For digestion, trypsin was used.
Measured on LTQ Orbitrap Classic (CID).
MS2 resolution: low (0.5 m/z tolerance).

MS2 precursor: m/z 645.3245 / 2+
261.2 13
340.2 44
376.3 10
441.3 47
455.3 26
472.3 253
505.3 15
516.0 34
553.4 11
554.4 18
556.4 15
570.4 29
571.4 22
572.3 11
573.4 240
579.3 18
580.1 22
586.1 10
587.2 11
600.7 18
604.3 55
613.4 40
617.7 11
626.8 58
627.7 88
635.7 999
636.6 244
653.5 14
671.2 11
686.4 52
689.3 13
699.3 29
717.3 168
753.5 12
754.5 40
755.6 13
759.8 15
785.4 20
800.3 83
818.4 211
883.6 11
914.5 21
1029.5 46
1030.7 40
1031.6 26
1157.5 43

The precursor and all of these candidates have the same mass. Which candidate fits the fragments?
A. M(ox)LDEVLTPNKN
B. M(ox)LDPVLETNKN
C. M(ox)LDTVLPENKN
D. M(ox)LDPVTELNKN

A fits best. Per candidate, the matched b and y ions number 15 for A, 8 for B, 8 for C and 9 for D.

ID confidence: almost certain
Peak identities: 455.3 = y4-17 | 472.3 = y4 | 573.4 = y5 | 604.3 = b5 | 686.4 = y6 | 699.3 = b6-18 | 717.3 = b6 | 800.3 = b7-18 | 818.4 = b7 | 914.5 = y8 | 1157.5 = b10